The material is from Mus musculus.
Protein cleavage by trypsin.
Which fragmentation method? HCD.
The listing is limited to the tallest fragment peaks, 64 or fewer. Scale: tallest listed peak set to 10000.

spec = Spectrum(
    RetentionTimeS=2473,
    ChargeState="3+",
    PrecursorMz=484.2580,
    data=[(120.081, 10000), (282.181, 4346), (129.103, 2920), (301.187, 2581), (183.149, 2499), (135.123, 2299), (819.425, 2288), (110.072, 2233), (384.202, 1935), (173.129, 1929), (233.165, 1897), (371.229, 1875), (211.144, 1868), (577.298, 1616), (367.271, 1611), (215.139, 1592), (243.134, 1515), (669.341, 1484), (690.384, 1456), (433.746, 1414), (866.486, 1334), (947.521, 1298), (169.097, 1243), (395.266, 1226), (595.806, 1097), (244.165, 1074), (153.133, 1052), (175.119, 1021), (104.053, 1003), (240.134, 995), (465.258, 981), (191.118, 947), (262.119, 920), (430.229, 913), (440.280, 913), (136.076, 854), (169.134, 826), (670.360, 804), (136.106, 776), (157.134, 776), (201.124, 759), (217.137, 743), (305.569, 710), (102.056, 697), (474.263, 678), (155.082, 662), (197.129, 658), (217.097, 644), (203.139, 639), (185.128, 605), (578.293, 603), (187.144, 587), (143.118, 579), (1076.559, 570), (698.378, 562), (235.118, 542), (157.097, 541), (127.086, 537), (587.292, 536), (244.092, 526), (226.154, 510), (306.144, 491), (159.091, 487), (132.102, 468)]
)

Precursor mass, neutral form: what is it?
1449.752 Da, the result of (m/z minus 1.00728) times 3.

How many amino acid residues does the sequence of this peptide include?
Residue count: 12.

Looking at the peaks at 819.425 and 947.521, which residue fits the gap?
The gap equals 128.096 and corresponds to lysine (K), which has a residue mass of 128.095.

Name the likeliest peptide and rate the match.
IFNEKEIFEGPK - high, 99%

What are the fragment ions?
ion	m/z
F immonium	120.081
y1-H2O	129.103
y3	301.187
y7	819.425
a2	233.165
int(KEI)	371.229
y5	577.298
y11^2+	669.341
y6	690.384
y8	947.521
y10^2+	595.806
y2	244.165
y8-H2O^2+	465.258
y4	430.229
E immonium	102.056
y8^2+	474.263
y9	1076.559
y10-NH3^2+	587.292
y2-H2O	226.154

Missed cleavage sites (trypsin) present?
The chain stayed uncut after K5, which makes 1.

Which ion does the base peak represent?
m/z 120.081: F immonium, the immonium ion of phenylalanine.

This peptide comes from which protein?
Myomesin-1 (Myom1, Q62234), residues 1260 to 1271.